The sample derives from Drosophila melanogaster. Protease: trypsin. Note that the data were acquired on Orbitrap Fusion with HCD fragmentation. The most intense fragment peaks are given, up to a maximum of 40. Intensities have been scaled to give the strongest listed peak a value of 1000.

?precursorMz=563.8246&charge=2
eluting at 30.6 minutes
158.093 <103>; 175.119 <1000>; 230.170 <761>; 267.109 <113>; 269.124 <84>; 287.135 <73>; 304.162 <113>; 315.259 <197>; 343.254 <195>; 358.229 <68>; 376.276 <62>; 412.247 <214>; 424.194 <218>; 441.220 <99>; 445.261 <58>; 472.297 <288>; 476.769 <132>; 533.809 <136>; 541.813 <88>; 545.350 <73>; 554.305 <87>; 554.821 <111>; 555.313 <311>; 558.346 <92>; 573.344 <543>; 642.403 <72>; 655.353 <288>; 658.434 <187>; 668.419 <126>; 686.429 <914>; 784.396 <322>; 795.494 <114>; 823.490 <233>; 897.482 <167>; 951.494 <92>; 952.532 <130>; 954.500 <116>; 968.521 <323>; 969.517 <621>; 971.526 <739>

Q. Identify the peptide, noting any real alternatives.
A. (tmt)-IETLHER (0.99)

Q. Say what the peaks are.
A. {"y1-NH3": 158.093, "y1": 175.119, "cleaved tag": 230.170, "internal-HE": 267.109, "y2-NH3": 287.135, "y2": 304.162, "a1": 315.259, "b1": 343.254, "b5++": 412.247, "y3-NH3": 424.194, "y3": 441.220, "b2": 472.297, "b6++": 476.769, "a3": 545.350, "y4": 554.305, "p-H2O++": 554.821, "p-NH3++": 555.313, "b3": 573.344, "y5": 655.353, "a4": 658.434, "b4-H2O": 668.419, "b4": 686.429, "y6": 784.396, "a5": 795.494, "b5": 823.490, "b6": 952.532}

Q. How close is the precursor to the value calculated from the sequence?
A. Theoretical m/z 563.8245; mass error +0.1 ppm.

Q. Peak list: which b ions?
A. b1, b2, b3, b4, b5 and b6.

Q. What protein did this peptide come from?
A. Ankyrin 2, isoform R (Ank2, M9MRS5), residues 2580 to 2586.